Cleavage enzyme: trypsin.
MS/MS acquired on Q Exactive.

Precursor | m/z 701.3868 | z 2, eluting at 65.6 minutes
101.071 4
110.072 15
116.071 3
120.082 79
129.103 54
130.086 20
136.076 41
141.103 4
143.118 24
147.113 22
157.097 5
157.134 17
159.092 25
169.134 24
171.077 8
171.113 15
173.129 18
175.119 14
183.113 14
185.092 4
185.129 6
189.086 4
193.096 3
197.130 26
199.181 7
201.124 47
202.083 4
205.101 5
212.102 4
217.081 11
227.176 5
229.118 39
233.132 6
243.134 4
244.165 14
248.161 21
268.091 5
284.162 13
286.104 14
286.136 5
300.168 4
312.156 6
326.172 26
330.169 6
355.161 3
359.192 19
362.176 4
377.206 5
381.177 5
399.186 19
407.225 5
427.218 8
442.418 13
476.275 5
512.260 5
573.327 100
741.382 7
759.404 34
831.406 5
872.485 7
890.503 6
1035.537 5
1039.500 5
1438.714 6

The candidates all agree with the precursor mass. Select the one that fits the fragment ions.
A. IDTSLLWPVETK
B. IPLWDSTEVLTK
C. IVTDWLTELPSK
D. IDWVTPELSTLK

It is A, IDTSLLWPVETK. Counting the matched b and y ions gives 9 for A, 2 for B, 2 for C and 2 for D.

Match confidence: 99%
Assigned peaks: {"y1": 147.113, "y2": 248.161, "y3": 377.206, "y4": 476.275, "y5": 573.327, "y6": 759.404, "y7": 872.485, "b2": 229.118, "b3": 330.169, "y1-H2O": 129.103, "y1-NH3": 130.086, "y3-H2O": 359.192, "y6-H2O": 741.382, "b3-H2O": 312.156, "b4-H2O": 399.186, "a2": 201.124, "PVE internal": 326.172, "PVET internal": 427.218, "imm W": 159.092}